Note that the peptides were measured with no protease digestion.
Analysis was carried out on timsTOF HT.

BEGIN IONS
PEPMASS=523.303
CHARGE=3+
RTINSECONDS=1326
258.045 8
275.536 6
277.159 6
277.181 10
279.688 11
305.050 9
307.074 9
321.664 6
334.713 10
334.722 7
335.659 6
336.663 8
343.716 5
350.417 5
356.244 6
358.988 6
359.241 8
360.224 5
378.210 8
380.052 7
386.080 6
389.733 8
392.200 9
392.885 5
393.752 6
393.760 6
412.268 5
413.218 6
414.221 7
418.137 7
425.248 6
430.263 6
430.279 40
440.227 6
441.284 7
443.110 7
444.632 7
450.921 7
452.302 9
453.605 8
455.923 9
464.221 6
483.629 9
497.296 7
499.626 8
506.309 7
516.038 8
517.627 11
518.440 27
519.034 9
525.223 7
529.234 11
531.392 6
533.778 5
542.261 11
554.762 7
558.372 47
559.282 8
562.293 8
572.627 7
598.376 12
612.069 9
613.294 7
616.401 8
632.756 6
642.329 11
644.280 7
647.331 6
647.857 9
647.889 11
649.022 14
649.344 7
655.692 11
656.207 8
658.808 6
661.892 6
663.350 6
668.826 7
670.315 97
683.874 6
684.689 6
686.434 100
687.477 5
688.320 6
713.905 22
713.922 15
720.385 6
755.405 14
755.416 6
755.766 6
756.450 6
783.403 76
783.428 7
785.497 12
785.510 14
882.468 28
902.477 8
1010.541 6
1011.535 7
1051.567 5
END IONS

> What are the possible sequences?
[+42.0106]-VDREQLVQKARLA, probability 99%

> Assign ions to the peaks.
  279.688 y5²⁺
  335.659 b5²⁺
  343.716 y6²⁺
  356.244 int KAR
  359.241 y3
  392.200 b6²⁺
  412.268 y4-H2O
  413.218 b3
  430.279 y4
  441.284 y8-NH3²⁺
  517.627 precursor-NH3³⁺
  525.223 b4-NH3
  529.234 int DREQ
  542.261 b4
  558.372 y5
  647.889 y11-NH3²⁺
  670.315 b5
  686.434 y6
  713.905 y12²⁺
  755.405 a6
  783.403 b6
  785.497 y7
  882.468 b7
  1010.541 b8

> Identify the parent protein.
14-3-3 protein gamma (Ywhag, P61982), residues 2 to 14.

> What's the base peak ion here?
Ion y6 is the peak at m/z 686.434: the last 6 residues (QKARLA), charge 1+.